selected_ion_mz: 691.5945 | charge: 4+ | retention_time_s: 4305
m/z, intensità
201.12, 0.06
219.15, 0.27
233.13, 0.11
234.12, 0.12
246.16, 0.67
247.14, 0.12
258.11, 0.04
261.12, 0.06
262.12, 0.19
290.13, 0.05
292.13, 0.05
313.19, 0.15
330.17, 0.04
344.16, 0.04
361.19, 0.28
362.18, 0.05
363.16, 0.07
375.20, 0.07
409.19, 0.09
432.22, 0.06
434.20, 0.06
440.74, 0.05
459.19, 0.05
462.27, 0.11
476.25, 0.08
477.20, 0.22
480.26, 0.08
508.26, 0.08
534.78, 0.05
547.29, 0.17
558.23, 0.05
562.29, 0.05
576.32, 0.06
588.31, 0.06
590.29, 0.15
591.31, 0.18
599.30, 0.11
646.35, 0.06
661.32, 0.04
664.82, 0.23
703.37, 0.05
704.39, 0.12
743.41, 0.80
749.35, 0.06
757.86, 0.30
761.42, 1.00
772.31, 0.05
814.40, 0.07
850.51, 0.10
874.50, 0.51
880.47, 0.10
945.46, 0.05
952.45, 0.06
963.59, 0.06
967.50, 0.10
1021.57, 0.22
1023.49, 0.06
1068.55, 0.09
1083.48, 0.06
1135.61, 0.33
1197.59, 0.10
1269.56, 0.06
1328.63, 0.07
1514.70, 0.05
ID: AIQYAPYTDLIWMETSHPTIADAR
Posterior probability: 99%
Modifications: none
Elemental formula: C125H187N31O38S
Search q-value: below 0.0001
Assigned peaks:
233.13 internal PY-CO
246.16 y2
258.11 internal ADA
261.12 internal PY
292.13 internal QY
313.19 b3
330.17 internal TDL
344.16 y3-NH3
361.19 y3
432.22 y4
440.74 y8^2
476.25 b4
477.20 internal PYTD
534.78 y10^2
547.29 b5
590.29 y11-H2O^2
599.30 y11^2
646.35 y6
664.82 y12^2
703.37 internal PYTDLI
743.41 y7
749.35 y13-NH3^2
757.86 y13^2
814.40 y14^2
880.47 y8
967.50 y9
1068.55 y10
1197.59 y11
1328.63 y12
1514.70 y13
Probable second peptide in the scan: VFNFLGLEVSTR (2+, m/z 691.38): y4 462.27, b4 508.26, y5 591.31, y6 704.39, y7 761.42, y8 874.50, y9 1021.57, y10 1135.61

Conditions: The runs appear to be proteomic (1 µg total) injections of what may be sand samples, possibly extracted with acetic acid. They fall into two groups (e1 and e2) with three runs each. Proteolysis: trypsin. Frag. method: HCD.